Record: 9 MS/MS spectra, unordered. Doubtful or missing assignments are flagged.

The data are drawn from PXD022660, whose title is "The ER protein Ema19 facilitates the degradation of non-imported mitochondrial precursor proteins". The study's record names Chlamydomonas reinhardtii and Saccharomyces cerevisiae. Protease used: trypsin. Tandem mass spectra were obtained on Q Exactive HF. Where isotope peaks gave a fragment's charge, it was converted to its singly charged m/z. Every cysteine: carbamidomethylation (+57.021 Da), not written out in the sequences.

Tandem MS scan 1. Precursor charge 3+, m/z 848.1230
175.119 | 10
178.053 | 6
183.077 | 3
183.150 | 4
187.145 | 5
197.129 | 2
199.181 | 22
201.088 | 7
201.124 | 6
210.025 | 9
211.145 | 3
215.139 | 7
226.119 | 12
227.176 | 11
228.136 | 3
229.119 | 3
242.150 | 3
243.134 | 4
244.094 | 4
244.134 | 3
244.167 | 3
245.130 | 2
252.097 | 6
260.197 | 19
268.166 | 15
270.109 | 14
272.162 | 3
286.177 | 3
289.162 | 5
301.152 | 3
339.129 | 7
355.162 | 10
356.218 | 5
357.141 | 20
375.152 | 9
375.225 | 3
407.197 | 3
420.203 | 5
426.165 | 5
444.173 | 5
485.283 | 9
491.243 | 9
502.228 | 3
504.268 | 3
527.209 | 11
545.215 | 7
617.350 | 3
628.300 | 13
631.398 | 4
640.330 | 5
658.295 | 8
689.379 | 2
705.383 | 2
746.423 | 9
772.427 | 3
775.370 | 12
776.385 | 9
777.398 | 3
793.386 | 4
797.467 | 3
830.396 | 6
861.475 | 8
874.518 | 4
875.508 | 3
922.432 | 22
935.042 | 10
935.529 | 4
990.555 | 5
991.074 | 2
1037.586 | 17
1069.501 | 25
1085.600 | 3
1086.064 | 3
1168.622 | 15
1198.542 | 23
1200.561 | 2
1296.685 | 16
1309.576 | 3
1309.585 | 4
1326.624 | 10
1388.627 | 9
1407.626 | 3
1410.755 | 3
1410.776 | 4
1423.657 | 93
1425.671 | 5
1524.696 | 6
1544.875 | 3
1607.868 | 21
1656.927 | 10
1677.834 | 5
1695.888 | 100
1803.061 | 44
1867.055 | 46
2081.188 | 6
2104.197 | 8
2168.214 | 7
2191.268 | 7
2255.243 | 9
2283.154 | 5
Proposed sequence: (ac)-ASSSSTLPLHM(ox)YIRPLIIEDLK (very strong)
Interpreted peaks:
- b2-H2O, 183.077
- b2, 201.088
- y2, 260.197
- b3-H2O, 270.109
- b4-H2O, 357.141
- b4, 375.152
- y3, 375.225
- b5-H2O, 444.173
- y4, 504.268
- b6-H2O, 545.215
- y5, 617.350
- b14-NH3++, 793.386
- y13, 1656.927
- y15-CH4SO, 1803.061
- y15, 1867.055
- y17, 2081.188
- y18, 2168.214
- y19, 2255.243
- b20, 2283.154

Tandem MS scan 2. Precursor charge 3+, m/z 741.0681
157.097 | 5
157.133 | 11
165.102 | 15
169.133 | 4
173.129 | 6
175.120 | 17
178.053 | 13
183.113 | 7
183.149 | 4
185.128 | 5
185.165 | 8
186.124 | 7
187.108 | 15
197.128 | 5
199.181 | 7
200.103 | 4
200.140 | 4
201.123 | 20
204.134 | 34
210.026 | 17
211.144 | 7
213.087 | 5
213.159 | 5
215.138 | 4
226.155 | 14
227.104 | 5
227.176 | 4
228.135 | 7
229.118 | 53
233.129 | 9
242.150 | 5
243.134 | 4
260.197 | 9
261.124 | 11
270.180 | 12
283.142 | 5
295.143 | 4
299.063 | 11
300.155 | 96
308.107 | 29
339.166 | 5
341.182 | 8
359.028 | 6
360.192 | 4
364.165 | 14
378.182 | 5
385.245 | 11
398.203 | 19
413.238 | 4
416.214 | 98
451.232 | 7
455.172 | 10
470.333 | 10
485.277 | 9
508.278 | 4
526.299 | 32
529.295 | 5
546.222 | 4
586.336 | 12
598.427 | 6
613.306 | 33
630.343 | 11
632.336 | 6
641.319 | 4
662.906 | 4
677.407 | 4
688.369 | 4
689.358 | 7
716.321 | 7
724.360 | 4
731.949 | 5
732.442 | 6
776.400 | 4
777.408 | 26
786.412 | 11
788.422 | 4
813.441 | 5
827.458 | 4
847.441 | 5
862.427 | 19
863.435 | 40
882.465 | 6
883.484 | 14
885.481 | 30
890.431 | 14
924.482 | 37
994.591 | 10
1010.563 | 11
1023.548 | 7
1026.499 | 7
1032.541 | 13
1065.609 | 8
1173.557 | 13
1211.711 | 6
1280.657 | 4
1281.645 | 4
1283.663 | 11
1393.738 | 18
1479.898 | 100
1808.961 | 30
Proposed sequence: LDALPKDGKPYVFFTIPDGK (very strong)
Interpreted peaks:
- y2-H2O, 186.124
- y2-NH3, 187.108
- a2, 201.123
- y2, 204.134
- b2, 229.118
- b3, 300.155
- internal PKD, 341.182
- internal PYV, 360.192
- a4, 385.245
- y4-H2O, 398.203
- b4, 413.238
- y4, 416.214
- internal PKDGK, 526.299
- y5, 529.295
- y6, 630.343
- y7, 777.408
- y15-H2O++, 847.441
- y8, 924.482
- y9, 1023.548
- y11, 1283.663
- y12-H2O, 1393.738
- y16, 1808.961

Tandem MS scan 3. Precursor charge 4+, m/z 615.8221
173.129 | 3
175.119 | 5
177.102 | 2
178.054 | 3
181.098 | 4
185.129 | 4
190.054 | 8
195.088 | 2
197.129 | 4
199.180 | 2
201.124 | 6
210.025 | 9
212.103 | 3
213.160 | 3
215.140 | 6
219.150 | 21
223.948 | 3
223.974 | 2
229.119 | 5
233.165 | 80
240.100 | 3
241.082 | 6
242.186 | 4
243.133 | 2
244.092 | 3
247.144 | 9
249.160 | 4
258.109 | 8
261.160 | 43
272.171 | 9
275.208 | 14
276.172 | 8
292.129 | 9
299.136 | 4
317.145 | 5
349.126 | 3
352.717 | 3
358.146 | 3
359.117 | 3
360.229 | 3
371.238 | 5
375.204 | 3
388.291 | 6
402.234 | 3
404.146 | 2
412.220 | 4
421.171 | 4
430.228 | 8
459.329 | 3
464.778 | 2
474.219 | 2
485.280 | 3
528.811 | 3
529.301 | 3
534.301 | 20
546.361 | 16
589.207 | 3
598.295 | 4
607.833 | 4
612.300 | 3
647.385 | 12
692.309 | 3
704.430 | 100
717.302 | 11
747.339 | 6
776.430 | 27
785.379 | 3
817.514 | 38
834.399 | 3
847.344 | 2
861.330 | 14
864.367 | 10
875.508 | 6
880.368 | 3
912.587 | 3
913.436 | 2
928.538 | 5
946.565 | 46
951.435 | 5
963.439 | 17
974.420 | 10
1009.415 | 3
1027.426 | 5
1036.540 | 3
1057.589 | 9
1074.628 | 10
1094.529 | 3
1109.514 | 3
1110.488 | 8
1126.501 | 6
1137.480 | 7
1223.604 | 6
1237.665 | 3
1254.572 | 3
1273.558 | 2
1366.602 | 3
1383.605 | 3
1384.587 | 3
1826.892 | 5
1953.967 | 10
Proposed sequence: LFVFKTEDNEYQEISASALKK (very strong)
Interpreted peaks:
- internal IS-CO, 173.129
- internal AL, 185.129
- internal IS, 201.124
- internal EI-CO, 215.140
- internal FV-CO, 219.150
- a2, 233.165
- internal QE-H2O, 240.100
- internal LK, 242.186
- internal EI, 243.133
- internal NE, 244.092
- internal FV, 247.144
- internal QE, 258.109
- b2, 261.160
- y2, 275.208
- internal FK, 276.172
- internal YQ, 292.129
- internal SASA, 317.145
- y7++, 352.717
- internal EDN, 359.117
- b3, 360.229
- y3, 388.291
- internal EYQ, 421.171
- y4, 459.329
- y9-H2O++, 464.778
- internal KTED, 474.219
- y10-H2O++, 528.811
- y10-NH3++, 529.301
- y5, 546.361
- b10++, 612.300
- y7, 704.430
- y8, 817.514
- y16++, 913.436
- y9-H2O, 928.538
- y9, 946.565
- y10-NH3, 1057.589
- y10, 1074.628
- b10, 1223.604
- y11, 1237.665
- y17, 1953.967

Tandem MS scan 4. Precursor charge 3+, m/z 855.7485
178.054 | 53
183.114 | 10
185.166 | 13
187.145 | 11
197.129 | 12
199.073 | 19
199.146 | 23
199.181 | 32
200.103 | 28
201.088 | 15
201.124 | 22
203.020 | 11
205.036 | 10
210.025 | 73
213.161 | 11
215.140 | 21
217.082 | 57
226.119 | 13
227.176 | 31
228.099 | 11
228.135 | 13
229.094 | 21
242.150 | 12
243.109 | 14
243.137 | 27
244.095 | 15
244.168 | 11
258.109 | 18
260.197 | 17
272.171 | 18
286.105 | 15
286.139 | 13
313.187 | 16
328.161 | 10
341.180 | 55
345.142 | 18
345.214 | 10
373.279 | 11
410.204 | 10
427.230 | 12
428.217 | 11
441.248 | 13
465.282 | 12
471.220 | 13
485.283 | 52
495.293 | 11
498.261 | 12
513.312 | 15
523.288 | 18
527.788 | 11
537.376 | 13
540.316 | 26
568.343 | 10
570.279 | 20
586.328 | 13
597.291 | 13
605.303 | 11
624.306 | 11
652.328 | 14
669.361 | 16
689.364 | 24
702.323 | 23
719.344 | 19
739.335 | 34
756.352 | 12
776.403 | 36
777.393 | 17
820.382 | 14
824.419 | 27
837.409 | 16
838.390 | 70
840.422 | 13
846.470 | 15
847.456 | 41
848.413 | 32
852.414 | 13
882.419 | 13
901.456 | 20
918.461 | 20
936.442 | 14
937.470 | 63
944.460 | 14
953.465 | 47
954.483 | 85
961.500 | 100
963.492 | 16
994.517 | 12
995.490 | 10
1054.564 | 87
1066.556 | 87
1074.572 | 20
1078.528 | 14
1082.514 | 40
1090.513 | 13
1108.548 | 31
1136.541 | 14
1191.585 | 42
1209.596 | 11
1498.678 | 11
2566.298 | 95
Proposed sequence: VVNNLEGEVISSELENKFSNQES (strong)
Interpreted peaks:
- b2, 199.146
- y2-H2O, 217.082
- b3, 313.187
- y3-H2O, 345.142
- b4-NH3, 410.204
- b4, 427.230
- b5-NH3, 523.288
- b5, 540.316
- b6-NH3, 652.328
- b6, 669.361
- b8-H2O, 837.409
- b8-NH3, 838.390
- b9-NH3, 937.470
- b9, 954.483
- y13, 1498.678

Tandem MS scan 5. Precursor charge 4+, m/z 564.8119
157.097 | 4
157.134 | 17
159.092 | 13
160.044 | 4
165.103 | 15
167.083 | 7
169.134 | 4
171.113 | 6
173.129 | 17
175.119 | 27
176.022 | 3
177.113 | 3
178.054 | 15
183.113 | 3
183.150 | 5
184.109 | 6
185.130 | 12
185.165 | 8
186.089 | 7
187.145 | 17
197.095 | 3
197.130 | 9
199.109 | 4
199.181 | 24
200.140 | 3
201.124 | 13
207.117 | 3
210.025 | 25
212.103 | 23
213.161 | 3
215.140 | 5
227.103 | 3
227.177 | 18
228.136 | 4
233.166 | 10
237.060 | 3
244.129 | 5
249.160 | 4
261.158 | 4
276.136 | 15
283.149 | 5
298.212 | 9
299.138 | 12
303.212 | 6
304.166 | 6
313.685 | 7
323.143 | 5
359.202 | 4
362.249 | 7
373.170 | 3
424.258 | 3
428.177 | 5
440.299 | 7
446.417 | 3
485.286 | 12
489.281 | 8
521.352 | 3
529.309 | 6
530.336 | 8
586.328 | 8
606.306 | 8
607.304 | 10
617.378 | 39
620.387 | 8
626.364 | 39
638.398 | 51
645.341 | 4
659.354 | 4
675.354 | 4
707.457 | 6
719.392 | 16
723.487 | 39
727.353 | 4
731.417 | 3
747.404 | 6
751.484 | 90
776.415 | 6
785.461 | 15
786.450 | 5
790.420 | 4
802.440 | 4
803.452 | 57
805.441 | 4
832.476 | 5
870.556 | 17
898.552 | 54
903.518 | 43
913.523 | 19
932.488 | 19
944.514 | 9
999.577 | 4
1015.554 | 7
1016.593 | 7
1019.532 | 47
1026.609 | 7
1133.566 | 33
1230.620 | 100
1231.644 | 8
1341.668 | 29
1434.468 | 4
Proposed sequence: LGLRPTIFQPNSEWSNIRK (very strong)
Interpreted peaks:
- imm(W), 159.092
- b2, 171.113
- internal PN-CO, 184.109
- internal TI-CO, 187.145
- internal TI-H2O, 197.130
- internal PT, 199.109
- y3-NH3++, 200.140
- internal PN, 212.103
- internal TI, 215.140
- internal NI, 228.136
- internal IF-CO, 233.166
- internal IF, 261.158
- internal FQ, 276.136
- internal PNS, 299.138
- y2, 303.212
- internal PNSE, 428.177
- b4, 440.299
- y4, 530.336
- y15+++, 606.306
- y10-NH3++, 607.304
- y5, 617.378
- b6-H2O, 620.387
- b6, 638.398
- a7, 723.487
- b7, 751.484
- y6, 803.452
- a8, 870.556
- b8, 898.552
- y7, 932.488
- y8, 1019.532
- b9, 1026.609
- y9, 1133.566
- y10, 1230.620
- y11-NH3, 1341.668

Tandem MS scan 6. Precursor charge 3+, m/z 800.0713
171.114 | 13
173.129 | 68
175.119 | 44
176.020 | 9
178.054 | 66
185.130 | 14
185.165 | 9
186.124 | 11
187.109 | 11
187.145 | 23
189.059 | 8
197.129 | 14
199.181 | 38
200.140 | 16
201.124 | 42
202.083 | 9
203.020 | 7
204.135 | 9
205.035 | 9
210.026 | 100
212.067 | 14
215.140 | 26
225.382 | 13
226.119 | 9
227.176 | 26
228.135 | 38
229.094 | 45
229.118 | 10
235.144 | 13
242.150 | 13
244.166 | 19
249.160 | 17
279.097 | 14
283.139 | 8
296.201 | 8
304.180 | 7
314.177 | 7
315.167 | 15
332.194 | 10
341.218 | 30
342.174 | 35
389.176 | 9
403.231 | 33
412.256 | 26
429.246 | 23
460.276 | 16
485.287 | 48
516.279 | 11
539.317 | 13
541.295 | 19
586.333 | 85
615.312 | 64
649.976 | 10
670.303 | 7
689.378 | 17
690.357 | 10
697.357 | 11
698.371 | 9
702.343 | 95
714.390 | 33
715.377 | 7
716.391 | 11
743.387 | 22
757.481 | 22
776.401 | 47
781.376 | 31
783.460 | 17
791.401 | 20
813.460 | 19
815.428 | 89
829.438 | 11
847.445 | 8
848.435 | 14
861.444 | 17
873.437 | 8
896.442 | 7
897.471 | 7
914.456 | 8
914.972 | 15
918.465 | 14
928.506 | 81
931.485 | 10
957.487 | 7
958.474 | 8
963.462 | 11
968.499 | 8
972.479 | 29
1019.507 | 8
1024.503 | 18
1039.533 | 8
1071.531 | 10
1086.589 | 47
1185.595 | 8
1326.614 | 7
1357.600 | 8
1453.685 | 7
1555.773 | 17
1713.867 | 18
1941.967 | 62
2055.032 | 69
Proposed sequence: YIKENVNYMDSIIISPDAGGAK (strong)
Interpreted peaks:
- y2-H2O, 200.140
- y2-NH3, 201.124
- a2, 249.160
- y4-NH3, 315.167
- y4, 332.194
- y5, 403.231
- b4-H2O, 516.279
- y7, 615.312
- b11-H2O++, 670.303
- y8, 702.343
- y9, 815.428
- b7, 861.444
- y10, 928.506
- b8, 1024.503
- b11, 1357.600
- b12-NH3, 1453.685

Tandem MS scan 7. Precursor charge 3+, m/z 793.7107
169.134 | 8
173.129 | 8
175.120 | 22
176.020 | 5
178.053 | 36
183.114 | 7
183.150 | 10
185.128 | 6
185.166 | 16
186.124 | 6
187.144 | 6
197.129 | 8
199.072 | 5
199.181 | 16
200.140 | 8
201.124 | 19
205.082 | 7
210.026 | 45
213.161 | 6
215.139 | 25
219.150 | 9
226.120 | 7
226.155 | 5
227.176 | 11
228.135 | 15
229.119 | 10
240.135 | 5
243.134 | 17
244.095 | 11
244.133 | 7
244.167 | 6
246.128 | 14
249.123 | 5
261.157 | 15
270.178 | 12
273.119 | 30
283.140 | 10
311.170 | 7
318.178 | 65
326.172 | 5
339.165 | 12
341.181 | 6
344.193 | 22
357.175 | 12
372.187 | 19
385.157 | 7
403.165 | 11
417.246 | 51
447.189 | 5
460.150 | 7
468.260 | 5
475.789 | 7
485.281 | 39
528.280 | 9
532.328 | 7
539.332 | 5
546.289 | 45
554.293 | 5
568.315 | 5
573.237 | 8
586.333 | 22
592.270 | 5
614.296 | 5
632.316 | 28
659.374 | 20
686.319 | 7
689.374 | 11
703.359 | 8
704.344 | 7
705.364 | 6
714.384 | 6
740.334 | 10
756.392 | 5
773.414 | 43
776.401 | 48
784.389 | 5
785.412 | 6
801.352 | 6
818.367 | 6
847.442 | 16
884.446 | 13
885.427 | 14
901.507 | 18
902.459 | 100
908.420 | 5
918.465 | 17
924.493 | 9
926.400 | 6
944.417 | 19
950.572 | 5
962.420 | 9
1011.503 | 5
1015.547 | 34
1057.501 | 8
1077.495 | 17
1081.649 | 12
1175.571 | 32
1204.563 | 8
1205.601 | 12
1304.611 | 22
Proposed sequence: GTNVLM(ox)ADGSIECIENIEVGNK (very strong)
Interpreted peaks:
- internal SI-CO, 173.129
- internal SI-H2O, 183.114
- internal VL-CO, 185.166
- internal NI-CO, 200.140
- internal SI, 201.124
- internal VL, 213.161
- internal IE-CO, 215.139
- internal NI, 228.135
- internal EV, 229.119
- internal IE, 243.134
- internal EN, 244.095
- y2-NH3, 244.133
- y2, 261.157
- b3, 273.119
- y3, 318.178
- internal IEN-H2O, 339.165
- a4, 344.193
- internal IEN, 357.175
- b4, 372.187
- internal IEC-H2O, 385.157
- internal IEC, 403.165
- y4, 417.246
- internal LM(ox)AD, 447.189
- y5-H2O, 528.280
- y5, 546.289
- b6-H2O, 614.296
- b6, 632.316
- y6, 659.374
- b7-NH3, 686.319
- y7-NH3, 756.392
- y7, 773.414
- b8-NH3, 801.352
- b8, 818.367
- y8-H2O, 884.446
- y8-NH3, 885.427
- y8, 902.459
- b10-H2O, 944.417
- b10, 962.420
- y9, 1015.547
- b11-H2O, 1057.501
- y10, 1175.571
- b12, 1204.563
- y11, 1304.611

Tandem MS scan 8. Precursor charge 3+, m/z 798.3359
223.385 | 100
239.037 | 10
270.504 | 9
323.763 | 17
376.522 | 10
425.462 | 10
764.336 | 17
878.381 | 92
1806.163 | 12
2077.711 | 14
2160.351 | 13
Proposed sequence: GSNNNNNNNGSSNNINDNDSSVK (weak)
Interpreted peaks:
- y7, 764.336
- y8, 878.381

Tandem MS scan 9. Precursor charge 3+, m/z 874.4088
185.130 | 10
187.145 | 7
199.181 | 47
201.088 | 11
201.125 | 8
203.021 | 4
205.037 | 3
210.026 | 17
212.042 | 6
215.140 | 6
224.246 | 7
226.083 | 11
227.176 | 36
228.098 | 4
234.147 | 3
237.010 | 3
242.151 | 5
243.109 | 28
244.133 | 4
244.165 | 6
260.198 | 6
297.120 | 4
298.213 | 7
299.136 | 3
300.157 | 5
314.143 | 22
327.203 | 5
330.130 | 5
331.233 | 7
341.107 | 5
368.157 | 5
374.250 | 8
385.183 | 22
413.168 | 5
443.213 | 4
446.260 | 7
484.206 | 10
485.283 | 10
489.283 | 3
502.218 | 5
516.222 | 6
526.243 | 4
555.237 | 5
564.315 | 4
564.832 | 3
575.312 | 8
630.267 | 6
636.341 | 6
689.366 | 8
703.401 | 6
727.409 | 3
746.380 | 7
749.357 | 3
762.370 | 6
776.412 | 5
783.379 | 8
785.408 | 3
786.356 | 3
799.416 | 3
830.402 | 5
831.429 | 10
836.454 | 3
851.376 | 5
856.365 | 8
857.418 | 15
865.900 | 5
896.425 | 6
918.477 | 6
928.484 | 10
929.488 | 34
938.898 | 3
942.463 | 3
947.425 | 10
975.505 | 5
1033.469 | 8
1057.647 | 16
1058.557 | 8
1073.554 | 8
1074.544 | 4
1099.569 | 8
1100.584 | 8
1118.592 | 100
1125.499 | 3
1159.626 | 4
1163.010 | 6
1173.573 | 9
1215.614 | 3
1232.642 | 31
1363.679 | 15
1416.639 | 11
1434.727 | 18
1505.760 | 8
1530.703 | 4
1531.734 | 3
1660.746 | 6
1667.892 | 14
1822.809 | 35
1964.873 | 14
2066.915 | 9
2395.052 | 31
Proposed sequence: ILAEETAAYENNEDEPEKEDALK (very strong)
Interpreted peaks:
- a2, 199.181
- b2, 227.176
- y2, 260.198
- b3, 298.213
- internal DAL, 300.157
- internal AEE, 330.130
- y3, 331.233
- internal LAEE, 443.213
- y4, 446.260
- internal EKED, 502.218
- y5, 575.312
- y6, 703.401
- b8, 799.416
- y8, 929.488
- y16-NH3++, 938.898
- y16++, 947.425
- y18++, 1033.469
- y9, 1058.557
- y10, 1173.573
- y12, 1416.639
- y13, 1530.703
- y15, 1822.809
- y17, 1964.873
- y21, 2395.052